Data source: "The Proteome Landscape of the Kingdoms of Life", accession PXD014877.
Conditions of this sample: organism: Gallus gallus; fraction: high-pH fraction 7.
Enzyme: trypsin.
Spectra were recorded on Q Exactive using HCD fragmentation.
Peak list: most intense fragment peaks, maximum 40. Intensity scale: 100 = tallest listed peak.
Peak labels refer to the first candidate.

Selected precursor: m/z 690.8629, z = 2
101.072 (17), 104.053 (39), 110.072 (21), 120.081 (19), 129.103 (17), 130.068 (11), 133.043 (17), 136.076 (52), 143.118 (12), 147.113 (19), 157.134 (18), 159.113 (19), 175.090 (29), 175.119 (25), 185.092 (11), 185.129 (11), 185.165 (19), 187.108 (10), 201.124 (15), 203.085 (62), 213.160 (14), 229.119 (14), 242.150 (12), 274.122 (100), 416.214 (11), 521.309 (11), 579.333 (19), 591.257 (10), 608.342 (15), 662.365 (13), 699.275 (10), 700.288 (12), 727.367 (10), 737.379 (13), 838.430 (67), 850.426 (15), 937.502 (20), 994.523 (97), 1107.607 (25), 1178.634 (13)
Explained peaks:
147.113 → y1
521.309 → y4
608.342 → y5
737.379 → y6
838.430 → y7
937.502 → y8
994.523 → y9
1107.607 → y10
1178.634 → y11
203.085 → b2
274.122 → b3
129.103 → y1-H2O
175.090 → a2
157.134 → internal-AL-CO
185.129 → internal-AL
201.124 → internal-VT
242.150 → internal-ALG
101.072 → Imm-Q
104.053 → Imm-M
120.081 → Imm-F
Likeliest peptide: MAALGVTESFQVK, probability 99%
Mods: none; Calculated mass: 1379.7119 Da; Backbone bonds with an ion: 9 of 12; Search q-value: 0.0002; Protein: T-complex protein 1 subunit beta (CCT2, A0A8V0YCP2); Location: 500-512; Species: Gallus gallus